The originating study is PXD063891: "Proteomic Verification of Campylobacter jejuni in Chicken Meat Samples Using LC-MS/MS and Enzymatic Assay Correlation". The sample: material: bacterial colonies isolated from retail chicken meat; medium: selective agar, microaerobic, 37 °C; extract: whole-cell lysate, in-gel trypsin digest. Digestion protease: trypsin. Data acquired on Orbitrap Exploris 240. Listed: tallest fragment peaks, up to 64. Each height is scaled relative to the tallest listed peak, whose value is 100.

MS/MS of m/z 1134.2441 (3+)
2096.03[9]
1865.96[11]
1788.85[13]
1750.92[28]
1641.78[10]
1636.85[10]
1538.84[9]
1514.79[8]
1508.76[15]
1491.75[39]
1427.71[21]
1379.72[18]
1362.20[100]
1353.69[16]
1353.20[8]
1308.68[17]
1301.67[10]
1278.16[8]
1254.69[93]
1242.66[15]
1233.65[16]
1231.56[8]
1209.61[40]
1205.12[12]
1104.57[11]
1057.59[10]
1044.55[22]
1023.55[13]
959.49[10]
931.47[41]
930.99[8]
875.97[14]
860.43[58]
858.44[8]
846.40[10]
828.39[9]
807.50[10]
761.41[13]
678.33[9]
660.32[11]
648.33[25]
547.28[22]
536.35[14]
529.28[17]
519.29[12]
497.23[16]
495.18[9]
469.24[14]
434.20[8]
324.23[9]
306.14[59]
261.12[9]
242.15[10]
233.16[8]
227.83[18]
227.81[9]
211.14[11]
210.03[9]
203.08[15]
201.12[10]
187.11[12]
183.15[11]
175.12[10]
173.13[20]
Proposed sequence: ALMEAGTTAIAYETVQPDGGGLPLLAPMSEIAGR (confidence 0.90)
Modifications: none; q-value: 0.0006; Measured neutral mass: 3399.710 Da; Residues the ladder does not order: A1-A9, A11-Y12, E13-Q16, P17-D18, G19-L22, P23-L24, P27-G33
Assignments: 175.12 -> y1; 242.15 -> internal IAG; 324.23 -> internal LPL; 497.23 -> internal PDGGGL; 761.41 -> y16-17^2; 828.39 -> b9-18; 846.40 -> b9; 860.43 -> y8; 875.97 -> y18^2; 930.99 -> y19-18^2; 931.47 -> y9; 959.49 -> b10; 1044.55 -> y10; 1104.57 -> y22^2; 1254.69 -> y12; 1278.16 -> y25^2; 1538.84 -> y16; 1636.85 -> y17-17; 1750.92 -> y18